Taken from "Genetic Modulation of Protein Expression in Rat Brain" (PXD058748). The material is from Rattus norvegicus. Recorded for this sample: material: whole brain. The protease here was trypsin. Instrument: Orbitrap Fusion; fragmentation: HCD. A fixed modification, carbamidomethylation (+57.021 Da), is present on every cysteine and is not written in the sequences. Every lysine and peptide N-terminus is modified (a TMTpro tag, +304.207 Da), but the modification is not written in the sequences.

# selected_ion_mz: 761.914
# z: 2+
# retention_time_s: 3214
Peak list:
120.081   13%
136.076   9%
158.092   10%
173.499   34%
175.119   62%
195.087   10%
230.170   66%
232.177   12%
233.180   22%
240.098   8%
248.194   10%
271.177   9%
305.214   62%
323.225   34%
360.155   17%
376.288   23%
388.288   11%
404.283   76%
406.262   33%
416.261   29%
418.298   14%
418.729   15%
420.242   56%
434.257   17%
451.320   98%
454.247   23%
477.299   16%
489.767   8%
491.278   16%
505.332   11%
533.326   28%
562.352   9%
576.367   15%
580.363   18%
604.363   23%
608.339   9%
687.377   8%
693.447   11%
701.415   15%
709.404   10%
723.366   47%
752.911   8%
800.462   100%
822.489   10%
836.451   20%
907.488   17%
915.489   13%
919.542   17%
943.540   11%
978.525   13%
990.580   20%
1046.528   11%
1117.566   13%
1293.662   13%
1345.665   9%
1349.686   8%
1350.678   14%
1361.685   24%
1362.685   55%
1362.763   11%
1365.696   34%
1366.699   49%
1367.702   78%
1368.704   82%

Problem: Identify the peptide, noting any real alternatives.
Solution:
1. TAMDLAAEQLR	near certain, 99%

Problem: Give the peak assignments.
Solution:
158.092: y1-NH3
175.119: y1
271.177: y2-NH3
305.214: intact tag
406.262: b1
416.261: y3
477.299: b2
608.339: b3
687.377: y6
723.366: b4
752.911: prec-H2O^2
800.462: y7
836.451: b5
907.488: b6
915.489: y8
978.525: b7
1046.528: y9
1117.566: y10

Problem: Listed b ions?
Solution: b1, b2, b3, b4, b5, b6 and b7.

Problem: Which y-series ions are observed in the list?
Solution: y1, y3, y6, y7, y8, y9 and y10.

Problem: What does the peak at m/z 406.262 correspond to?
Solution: At m/z 406.262: b1, corresponding to the first residue (T), charge 1+.